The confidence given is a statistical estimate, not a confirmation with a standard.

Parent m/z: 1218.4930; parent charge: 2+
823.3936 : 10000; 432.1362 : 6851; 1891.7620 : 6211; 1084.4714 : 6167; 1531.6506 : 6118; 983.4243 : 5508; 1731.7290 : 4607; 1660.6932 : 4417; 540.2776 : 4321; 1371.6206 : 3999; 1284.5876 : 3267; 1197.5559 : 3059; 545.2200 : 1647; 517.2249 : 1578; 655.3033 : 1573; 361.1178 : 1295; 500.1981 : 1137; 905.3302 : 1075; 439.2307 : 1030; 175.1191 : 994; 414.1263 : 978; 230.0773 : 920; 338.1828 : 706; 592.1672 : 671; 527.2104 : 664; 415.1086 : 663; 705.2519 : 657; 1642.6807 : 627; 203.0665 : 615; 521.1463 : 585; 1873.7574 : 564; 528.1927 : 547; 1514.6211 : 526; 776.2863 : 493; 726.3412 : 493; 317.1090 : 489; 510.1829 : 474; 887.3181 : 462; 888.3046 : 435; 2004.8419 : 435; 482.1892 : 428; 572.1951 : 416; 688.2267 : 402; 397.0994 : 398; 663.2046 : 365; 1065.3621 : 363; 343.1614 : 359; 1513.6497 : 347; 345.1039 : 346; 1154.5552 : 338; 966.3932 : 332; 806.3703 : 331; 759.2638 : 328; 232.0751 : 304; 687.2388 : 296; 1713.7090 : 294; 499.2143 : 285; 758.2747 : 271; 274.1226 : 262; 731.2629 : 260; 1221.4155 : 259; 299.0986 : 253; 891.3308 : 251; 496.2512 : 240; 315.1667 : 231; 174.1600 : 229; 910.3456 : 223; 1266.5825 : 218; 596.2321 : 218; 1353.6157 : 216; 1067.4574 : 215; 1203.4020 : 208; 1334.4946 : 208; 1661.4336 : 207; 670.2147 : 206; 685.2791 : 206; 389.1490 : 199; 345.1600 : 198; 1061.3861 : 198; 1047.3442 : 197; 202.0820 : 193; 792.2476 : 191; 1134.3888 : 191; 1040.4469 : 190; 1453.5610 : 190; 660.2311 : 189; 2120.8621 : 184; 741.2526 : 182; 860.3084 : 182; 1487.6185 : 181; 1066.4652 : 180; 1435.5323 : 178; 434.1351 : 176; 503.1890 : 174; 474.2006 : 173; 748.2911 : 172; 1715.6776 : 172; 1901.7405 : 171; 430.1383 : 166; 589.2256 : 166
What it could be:
1. SDNDIC(cam)AEC(cam)SSLTC(cam)PADTTYR (confidence 0.99)
PTMs: carbamidomethylation on C6, carbamidomethylation on C9 and carbamidomethylation on C14 | Elemental formula: C95H150N28O41S3 | Monoisotopic mass: 2434.9675 Da | Precursor mass error: +1.6 ppm | Share of listed intensity explained: 90% | Cleavages seen: 19 of 20 | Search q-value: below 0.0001 | Stretches of unproven order: S1-D2
Fragment assignments:
  175.1191 y1
  202.0820 internal-DN-CO
  203.0665 b2
  230.0773 internal-DN
  232.0751 internal-C(cam)A
  274.1226 internal-IC(cam)
  299.0986 b3-H2O
  317.1090 b3
  338.1828 y2
  343.1614 internal-NDI
  345.1039 internal-DND
  345.1600 internal-IC(cam)A
  361.1178 internal-C(cam)AE
  389.1490 internal-DIC(cam)
  414.1263 b4-H2O
  415.1086 b4-NH3
  432.1362 b4
  439.2307 y3
  474.2006 internal-IC(cam)AE
  503.1890 internal-NDIC(cam)
  517.2249 a5
  521.1463 internal-C(cam)AEC(cam)
  527.2104 b5-H2O
  528.1927 b5-NH3
  540.2776 y4
  545.2200 b5
  655.3033 y5
  687.2388 b6-H2O
  688.2267 b6-NH3
  705.2519 b6
  726.3412 y6
  748.2911 a7
  758.2747 b7-H2O
  759.2638 b7-NH3
  776.2863 b7
  806.3703 y7-NH3
  823.3936 y7
  887.3181 b8-H2O
  888.3046 b8-NH3
  905.3302 b8
  966.3932 y8-NH3
  983.4243 y8
  1047.3442 b9-H2O
  1065.3621 b9
  1066.4652 y9-H2O
  1084.4714 y9
  1134.3888 b10-H2O
  1197.5559 y10
  1221.4155 b11-H2O
  1266.5825 y11-H2O
  1284.5876 y11
  1334.4946 b12-H2O
  1353.6157 y12-H2O
  1371.6206 y12
  1453.5610 b13
  1513.6497 y13-H2O
  1514.6211 y13-NH3
  1531.6506 y13
  1642.6807 y14-H2O
  1660.6932 y14
  1713.7090 y15-H2O
  1731.7290 y15
  1873.7574 y16-H2O
  1891.7620 y16
  2004.8419 y17

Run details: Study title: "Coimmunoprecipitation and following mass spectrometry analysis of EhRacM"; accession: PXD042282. The analysed material came from Entamoeba histolytica HM-1:IMSS. Recorded for this sample: strain: HM-1:IMSS; material: trophozoites; genotype: HA-EhRacM overexpression; treatment: DSP crosslinking; medium: BIS medium; extract: anti-HA co-immunoprecipitation eluate. For digestion, trypsin was used. Instrument = Orbitrap Fusion Lumos.